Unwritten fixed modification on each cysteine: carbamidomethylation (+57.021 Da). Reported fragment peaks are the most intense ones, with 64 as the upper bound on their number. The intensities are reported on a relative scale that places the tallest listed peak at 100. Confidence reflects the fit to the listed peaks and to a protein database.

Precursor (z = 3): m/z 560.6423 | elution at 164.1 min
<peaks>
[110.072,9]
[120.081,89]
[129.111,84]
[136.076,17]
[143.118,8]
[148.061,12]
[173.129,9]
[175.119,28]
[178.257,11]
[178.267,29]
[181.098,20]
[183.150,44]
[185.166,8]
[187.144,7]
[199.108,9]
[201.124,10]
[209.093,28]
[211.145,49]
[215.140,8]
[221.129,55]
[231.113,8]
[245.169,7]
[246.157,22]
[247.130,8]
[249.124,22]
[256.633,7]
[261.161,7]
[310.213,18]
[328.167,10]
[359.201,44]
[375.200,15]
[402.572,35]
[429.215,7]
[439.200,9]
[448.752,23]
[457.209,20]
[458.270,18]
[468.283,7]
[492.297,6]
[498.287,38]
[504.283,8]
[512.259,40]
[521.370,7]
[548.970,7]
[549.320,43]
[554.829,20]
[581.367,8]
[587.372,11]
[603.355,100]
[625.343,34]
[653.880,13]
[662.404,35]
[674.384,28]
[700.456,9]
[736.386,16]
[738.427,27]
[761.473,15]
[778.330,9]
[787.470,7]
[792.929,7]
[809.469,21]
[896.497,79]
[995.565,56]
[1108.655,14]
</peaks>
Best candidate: EPFTPLVSALLHEAR
P(correct): 0.99
Other candidates: none in contention
Mods: none; Formula: C77H122N20O22; Monoisotopic mass: 1678.9043 Da; Explained intensity: 61%; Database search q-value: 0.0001; Source protein: HTH-type transcriptional regulator TtuA (RHE_CH03860, Q2K3I0); Residues: 275-289; Residues the ladder does not order: E1-F3
Matched peaks: 603.355 = y11^2+, 120.081 = Imm-F, 896.497 = y8, 995.565 = y9, 221.129 = int. FT-CO, 211.145 = int. PL, 183.150 = int. PL-CO, 512.259 = y4, 498.287 = y9^2+, 625.343 = y5, 209.093 = b2-H2O, 175.119 = y1, 738.427 = y6, 448.752 = y8^2+, 246.157 = y2, 249.124 = int. FT, 809.469 = y7, 554.829 = y10^2+, 457.209 = b4-H2O, 310.213 = int. PLV, 375.200 = y3, 1108.655 = y10, 653.880 = y12^2+, 199.108 = a2, 110.072 = Imm-H, 231.113 = int. FT-H2O, 581.367 = int. PLVSAL, 256.633 = y4^2+, 468.283 = int. PLVSA

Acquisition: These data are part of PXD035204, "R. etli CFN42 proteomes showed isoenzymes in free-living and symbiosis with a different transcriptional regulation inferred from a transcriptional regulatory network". Sampled organism(s): Rhizobium etli CFN 42. Sample conditions: strain: CFN42; material: free-living cells; setting: free-living culture; time: 6 h growth; medium: minimal medium with ammonium chloride and succinate. Digestion: trypsin. Instrument used: LTQ. Fragmentation used: HCD.